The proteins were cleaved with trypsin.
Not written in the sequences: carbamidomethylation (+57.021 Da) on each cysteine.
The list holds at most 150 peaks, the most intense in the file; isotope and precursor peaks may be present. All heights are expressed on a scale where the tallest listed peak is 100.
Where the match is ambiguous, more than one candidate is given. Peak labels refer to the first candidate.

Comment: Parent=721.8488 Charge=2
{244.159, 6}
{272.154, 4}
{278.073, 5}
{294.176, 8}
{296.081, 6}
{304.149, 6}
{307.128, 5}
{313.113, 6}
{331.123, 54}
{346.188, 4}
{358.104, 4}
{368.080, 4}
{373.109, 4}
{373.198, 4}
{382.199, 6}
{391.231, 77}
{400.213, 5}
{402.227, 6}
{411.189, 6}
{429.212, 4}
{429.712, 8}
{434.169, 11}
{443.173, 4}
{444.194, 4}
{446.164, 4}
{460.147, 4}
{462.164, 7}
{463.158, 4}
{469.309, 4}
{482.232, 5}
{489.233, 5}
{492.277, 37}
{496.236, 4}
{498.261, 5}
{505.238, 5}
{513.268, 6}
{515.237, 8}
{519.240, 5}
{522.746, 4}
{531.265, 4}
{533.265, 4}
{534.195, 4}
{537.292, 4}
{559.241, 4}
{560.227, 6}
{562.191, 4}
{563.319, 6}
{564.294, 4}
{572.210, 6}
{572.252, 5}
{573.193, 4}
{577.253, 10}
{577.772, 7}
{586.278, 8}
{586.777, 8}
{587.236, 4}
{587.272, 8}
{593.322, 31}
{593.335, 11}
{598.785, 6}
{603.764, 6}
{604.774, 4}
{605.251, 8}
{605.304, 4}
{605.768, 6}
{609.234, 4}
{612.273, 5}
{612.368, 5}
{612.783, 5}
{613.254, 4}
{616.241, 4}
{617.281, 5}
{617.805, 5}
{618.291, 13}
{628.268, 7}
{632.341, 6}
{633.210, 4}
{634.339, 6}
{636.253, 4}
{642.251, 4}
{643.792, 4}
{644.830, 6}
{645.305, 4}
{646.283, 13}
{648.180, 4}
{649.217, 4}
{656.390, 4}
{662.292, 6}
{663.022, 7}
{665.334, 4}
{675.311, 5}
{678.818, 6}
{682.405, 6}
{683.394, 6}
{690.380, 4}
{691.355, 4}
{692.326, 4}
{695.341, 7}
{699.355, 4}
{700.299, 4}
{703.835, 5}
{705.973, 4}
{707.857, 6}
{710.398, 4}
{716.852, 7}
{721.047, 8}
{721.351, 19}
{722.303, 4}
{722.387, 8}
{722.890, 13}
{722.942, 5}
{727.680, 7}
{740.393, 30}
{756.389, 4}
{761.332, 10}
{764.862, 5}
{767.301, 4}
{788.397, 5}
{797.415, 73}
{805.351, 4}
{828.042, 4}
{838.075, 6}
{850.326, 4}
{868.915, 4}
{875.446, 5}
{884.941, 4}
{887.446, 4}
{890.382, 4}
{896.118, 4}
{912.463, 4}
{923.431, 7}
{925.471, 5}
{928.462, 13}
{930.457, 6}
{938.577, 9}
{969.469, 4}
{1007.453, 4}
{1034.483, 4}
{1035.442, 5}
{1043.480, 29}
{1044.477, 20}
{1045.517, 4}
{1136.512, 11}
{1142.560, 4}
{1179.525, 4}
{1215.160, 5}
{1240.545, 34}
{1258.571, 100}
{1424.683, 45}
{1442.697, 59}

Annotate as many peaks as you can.
1258.57 y11; 391.23 y3; 797.42 y7; 1442.70 parent; 331.12 int. SQD; 492.28 y4; 1240.55 y11-H2O; 593.32 y5; 740.39 y6; 1043.48 y9; 1044.48 y9 iso1; 618.29 a6; 646.28 b6; 928.46 y8; 515.24 b5; 294.18 y2; 586.28 y10²⁺; 586.78 y10²⁺ iso1; 462.16 int. SQDM; 628.27 b6-H2O; 313.11 int. SQD-H2O; 1035.44 b10-NH3; 400.21 b4; 272.15 b3

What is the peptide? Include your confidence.
AISQDMGFTTPFK, 99%

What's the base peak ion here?
The ion y11 gives the peak at m/z 1258.571; it corresponds to the last 11 residues (SQDMGFTTPFK), charge 1+.

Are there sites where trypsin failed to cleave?
None were missed.

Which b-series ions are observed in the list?
b3, b4, b5 and b6.

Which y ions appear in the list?
y2, y3, y4, y5, y6, y7, y8, y9, y10 and y11.